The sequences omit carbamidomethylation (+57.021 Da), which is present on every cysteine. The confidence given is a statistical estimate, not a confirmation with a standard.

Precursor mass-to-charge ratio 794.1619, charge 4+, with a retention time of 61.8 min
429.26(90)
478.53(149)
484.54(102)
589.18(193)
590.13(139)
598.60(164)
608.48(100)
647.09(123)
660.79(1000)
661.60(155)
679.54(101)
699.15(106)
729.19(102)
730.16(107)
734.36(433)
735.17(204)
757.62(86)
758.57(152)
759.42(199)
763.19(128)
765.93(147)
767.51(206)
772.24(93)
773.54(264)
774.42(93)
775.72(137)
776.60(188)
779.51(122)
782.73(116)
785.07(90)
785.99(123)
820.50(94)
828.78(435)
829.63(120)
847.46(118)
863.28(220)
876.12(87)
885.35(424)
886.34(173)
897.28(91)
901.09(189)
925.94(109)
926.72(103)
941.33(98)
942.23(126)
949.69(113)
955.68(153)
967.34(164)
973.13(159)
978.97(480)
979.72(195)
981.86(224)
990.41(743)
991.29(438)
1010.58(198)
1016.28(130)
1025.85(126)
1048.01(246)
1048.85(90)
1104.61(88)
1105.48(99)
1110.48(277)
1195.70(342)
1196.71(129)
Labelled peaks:
608.48	y5
679.54	y6 +A
955.68	y8 +EF
763.19	y13^2+
828.78	y14^2+ +M
990.41	y17^2+ +PLL
660.79	y17^3+
978.97	y25^3+
1195.70	b10
647.09	b11^2+ +P
885.35	y15^2+ or b23^3+
967.34	b8 or b16^2+
1110.48	y10-NH3 or b19^2+
1196.71	b10 iso1
Top candidate: [+26.0157]-VDSFLNHQIDPLLMQRIGDEFASRFAK, moderate
Precursor neutral mass: 3172.618 Da

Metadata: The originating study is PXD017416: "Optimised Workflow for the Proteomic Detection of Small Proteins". The sample was obtained from Bacillus subtilis subsp. subtilis str. 168. Recorded for this sample: strain: 168 trp+; material: cells (intracellular proteins); extract: Lys-C digest; method: LTQ Orbitrap Elite, CID. The spectra were recorded with CID fragmentation. Fragment m/z values are accurate only to about 0.5.